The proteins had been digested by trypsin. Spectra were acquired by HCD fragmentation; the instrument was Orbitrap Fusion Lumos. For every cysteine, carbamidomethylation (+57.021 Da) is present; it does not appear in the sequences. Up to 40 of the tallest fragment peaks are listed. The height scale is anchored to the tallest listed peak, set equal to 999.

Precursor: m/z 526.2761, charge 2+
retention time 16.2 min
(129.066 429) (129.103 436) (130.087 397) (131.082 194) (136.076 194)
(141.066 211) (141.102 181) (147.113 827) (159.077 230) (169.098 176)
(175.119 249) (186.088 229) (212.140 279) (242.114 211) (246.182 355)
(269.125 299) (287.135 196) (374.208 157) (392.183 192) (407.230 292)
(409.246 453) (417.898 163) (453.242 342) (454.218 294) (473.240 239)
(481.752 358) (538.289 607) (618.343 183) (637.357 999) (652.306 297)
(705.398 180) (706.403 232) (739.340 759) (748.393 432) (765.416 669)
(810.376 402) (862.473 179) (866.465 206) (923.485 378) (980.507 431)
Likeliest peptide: unassigned
Measured neutral mass: 1050.538 Da